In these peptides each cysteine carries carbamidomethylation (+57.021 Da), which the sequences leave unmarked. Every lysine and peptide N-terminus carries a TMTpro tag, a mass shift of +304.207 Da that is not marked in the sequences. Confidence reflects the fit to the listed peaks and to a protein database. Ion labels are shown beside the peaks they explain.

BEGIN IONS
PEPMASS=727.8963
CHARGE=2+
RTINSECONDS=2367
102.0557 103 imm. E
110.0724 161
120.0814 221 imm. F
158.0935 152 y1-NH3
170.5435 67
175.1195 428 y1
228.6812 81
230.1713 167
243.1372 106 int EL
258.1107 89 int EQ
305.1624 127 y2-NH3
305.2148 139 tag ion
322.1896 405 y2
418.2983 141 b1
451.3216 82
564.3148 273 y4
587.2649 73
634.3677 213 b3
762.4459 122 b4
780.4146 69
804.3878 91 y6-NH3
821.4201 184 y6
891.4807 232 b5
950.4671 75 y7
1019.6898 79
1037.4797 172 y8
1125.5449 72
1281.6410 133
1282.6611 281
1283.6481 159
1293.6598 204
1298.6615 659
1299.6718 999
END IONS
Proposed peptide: LSEQELEFR
Posterior probability: 99%
PTMs: only the fixed ones
Chemical formula: C58[13C]7H104N14[15N]2O21
Theoretical neutral mass: 1453.7737 Da
Precursor mass error: +3.0 ppm
Share of listed intensity explained: 50%
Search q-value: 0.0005
Source protein: MICOS complex subunit Mic60 (Immt, Q8CAQ8)
Organism: Mus musculus
Measured neutral mass: 1453.778 Da

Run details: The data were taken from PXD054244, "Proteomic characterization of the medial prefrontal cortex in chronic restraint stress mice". Species sampled: Mus musculus. Sample conditions: material: medial prefrontal cortex. Proteins were subjected to digestion with trypsin. Instrument | Orbitrap Fusion Lumos.